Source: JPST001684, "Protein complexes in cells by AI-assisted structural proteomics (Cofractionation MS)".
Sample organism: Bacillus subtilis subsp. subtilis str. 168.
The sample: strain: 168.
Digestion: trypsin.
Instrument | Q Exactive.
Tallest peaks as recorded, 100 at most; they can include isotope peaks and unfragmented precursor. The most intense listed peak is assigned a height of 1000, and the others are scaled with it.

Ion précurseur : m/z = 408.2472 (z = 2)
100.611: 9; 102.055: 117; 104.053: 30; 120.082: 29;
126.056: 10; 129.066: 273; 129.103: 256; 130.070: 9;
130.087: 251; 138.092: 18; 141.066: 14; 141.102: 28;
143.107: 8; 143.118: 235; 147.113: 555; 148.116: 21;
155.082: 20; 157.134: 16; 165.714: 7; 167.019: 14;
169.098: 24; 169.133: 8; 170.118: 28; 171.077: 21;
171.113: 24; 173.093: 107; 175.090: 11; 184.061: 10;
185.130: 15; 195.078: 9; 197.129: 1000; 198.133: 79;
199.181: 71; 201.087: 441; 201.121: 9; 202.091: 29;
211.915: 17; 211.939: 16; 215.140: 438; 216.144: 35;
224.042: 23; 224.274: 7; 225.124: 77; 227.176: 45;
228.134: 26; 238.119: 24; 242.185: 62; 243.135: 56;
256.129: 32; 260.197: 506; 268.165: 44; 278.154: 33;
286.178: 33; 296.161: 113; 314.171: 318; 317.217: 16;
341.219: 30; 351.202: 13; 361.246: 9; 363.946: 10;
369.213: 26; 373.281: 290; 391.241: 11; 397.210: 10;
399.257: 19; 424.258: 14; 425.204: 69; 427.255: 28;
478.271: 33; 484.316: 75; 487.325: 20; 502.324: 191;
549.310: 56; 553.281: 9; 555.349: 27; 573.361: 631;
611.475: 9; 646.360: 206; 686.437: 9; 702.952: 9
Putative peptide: EIAEILK
Conf.: 99%
Alternatives: none in contention
Molecular formula: C37H66N8O12; Precursor error: -0.2 ppm; Share of listed intensity explained: 65%; Bonds covered: 5 of 6; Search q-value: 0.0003; Residues the ladder does not order: E1-I2
Identified fragments:
147.11 → y1
260.20 → y2
373.28 → y3
502.32 → y4
573.36 → y5
243.14 → b2
314.17 → b3
129.10 → y1-H2O
130.09 → y1-NH3
242.19 → y2-H2O
484.32 → y4-H2O
555.35 → y5-H2O
225.12 → b2-H2O
296.16 → b3-H2O
425.20 → b4-H2O
102.06 → a1
215.14 → a2
286.18 → a3
157.13 → int IA-CO
173.09 → int AE-CO
185.13 → int IA
199.18 → int IL-CO
201.09 → int AE
227.18 → int IL
427.26 → int IAEI
148.12 → y1 isotope
202.09 → int AE isotope
216.14 → a2 isotope